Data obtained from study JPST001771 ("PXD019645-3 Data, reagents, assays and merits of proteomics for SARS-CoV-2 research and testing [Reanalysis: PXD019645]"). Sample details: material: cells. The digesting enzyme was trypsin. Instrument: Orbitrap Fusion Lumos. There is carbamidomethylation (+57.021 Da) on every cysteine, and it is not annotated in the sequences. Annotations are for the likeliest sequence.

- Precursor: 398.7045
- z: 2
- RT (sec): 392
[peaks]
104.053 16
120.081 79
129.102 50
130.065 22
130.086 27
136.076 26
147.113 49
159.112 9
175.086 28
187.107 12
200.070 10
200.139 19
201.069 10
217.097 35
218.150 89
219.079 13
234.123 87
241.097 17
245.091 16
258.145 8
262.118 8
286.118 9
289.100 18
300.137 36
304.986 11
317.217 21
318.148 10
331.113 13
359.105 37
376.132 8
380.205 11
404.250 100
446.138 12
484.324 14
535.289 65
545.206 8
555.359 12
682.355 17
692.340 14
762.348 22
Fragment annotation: 147.113: y1+ | 218.150: y2+ | 317.217: y3+ | 404.250: y4+ | 535.289: y5+ | 682.355: y6+ | 262.118: b2+ | 129.102: y1-H2O+ | 130.086: y1-NH3+ | 200.139: y2-H2O+ | 245.091: b2-NH3+ | 376.132: b3-NH3+ | 234.123: a2+ | 159.112: internal-SV-CO | 187.107: internal-SV | 201.069: internal-MS-H2O | 219.079: internal-MS | 258.145: internal-SVA | 300.137: internal-MSV-H2O | 318.148: internal-MSV | 104.053: M immonium | 120.081: F immonium
Best candidate: NFMSVAK (99%)
PTMs: none | Formula: C35H57N9O10S | Theoretical neutral mass: 795.3949 Da | Bonds covered: 6 of 6 | Neutral mass: 795.394 Da | Order not shown by the fragments: none